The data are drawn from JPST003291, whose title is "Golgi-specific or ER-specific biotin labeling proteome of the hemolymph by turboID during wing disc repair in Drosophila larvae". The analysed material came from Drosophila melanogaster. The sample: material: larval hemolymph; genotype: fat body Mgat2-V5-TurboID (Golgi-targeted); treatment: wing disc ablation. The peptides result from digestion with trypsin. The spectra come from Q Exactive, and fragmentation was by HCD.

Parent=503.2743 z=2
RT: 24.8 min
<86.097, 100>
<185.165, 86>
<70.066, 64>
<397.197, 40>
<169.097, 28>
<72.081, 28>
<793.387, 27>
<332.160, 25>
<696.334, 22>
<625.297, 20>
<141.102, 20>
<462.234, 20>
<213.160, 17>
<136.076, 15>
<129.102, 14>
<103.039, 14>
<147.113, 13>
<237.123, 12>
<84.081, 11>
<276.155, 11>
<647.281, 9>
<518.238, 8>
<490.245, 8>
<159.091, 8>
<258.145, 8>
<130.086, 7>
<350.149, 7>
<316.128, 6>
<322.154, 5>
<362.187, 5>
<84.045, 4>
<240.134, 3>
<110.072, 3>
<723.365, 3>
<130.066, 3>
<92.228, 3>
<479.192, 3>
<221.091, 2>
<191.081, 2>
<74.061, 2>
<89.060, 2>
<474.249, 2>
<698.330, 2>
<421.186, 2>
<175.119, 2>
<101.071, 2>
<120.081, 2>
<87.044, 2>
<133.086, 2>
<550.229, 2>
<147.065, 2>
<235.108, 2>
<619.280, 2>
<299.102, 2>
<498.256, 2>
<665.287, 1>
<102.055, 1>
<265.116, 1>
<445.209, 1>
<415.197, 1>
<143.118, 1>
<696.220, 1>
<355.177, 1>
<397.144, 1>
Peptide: IVPAYWEK
Estimated probability: 0.99
PTMs: none
Theoretical neutral mass: 1004.5331 Da
Mass error: +0.9 ppm
Share of listed intensity explained: 87%
Measured neutral mass: 1004.534 Da
Order not fixed by the main ion series: I1-V2
Annotated peaks:
70.066	imm. P
72.081	imm. V
84.045	imm. E-H2O
84.081	imm. K-NH3
86.097	imm. L/I
102.055	imm. E
129.102	y1-H2O
130.086	y1-NH3
136.076	imm. Y
141.102	PA-CO internal
147.113	y1
159.091	imm. W
169.097	PA internal
185.165	a2
213.160	b2
235.108	AY internal
258.145	y2-H2O
276.155	y2
316.128	WE internal
322.154	YW-CO internal
332.160	PAY internal
350.149	YW internal
397.197	y6²⁺
421.186	AYW internal
445.209	y3-NH3
462.234	y3
479.192	YWE internal
518.238	PAYW internal
550.229	AYWE internal
625.297	y4
647.281	PAYWE internal
696.334	y5
793.387	y6